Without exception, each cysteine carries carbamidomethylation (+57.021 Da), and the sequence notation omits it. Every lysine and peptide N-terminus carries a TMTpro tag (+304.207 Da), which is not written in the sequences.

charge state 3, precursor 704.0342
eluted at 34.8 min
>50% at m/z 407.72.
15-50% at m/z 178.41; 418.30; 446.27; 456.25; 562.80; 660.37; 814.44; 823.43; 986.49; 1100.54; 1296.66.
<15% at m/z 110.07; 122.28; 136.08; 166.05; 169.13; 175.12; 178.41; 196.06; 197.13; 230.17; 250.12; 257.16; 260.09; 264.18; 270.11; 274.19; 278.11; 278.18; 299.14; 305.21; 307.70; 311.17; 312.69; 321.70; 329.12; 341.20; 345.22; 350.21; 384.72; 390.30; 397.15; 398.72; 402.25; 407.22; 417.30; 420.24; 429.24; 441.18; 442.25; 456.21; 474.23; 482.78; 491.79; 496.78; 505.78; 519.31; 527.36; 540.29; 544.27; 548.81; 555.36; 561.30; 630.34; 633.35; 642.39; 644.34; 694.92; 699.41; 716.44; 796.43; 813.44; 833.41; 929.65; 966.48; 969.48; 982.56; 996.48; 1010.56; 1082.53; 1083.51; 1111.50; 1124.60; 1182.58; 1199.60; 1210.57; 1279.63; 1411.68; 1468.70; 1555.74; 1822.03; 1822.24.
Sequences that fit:
#1 IHSGDPVNYYVDTAVR [99%]
PTMs: only the fixed ones
Calculated mass: 2109.0816 Da
Matched intensity: 82%
Bond coverage: 15 of 15
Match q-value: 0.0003
Protein match: Small ribosomal subunit protein uS3 (RPS3, P23396)
Position in protein: 158-173
Organism: Homo sapiens
Specificity: one end was not made by the enzyme
Fragment matches: imm(H) at 110.07, imm(Y) at 136.08, int PV-CO at 169.13, y1 at 175.12, int PV at 197.13, int NY-CO at 250.12, y2-NH3 at 257.16, int SGD at 260.09, int GDP at 270.11, y2 at 274.19, int NY at 278.11, b2++ at 278.18, tag ion at 305.21, int PVN at 311.17, b3-H2O++ at 312.69, b3++ at 321.70, b4-H2O++ at 341.20, y3 at 345.22, b4++ at 350.21, a1 at 390.30, int HSGD at 397.15, b5-H2O++ at 398.72, b5++ at 407.72, b1 at 418.30, y4-NH3 at 429.24, int NYY at 441.18, y4 at 446.27, b6++ at 456.25, int PVNY at 474.23, b7-H2O++ at 496.78, b7++ at 505.78, a2 at 527.36, y5-NH3 at 544.27, b2 at 555.36, y5 at 561.30, b8++ at 562.80, b3 at 642.39, b9++ at 644.34, y6 at 660.37, b4 at 699.41, b5-H2O at 796.43, b5 at 814.44, y7 at 823.43, a7 at 982.56, y8 at 986.49, b7 at 1010.56, y9-H2O at 1082.53, y9-NH3 at 1083.51, y9 at 1100.54, b8 at 1124.60, y10-NH3 at 1182.58, y10 at 1199.60, y11-NH3 at 1279.63, y11 at 1296.66, y12 at 1411.68, y13 at 1468.70, y14 at 1555.74

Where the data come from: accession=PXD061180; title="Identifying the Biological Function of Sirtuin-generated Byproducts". Material from Homo sapiens was analysed. Conditions of this sample: strain: HCT116; material: cell lysate; extract: soluble fraction after 48-58 °C heat gradient; multiplexed treatments: water control, O-acetyl-ADP-ribose, ADP-ribose, nicotinamide, NAD, AMP (1 mM each). Digestion protease: trypsin. The mass spectrometer used was Orbitrap Fusion Lumos, with HCD as the fragmentation method.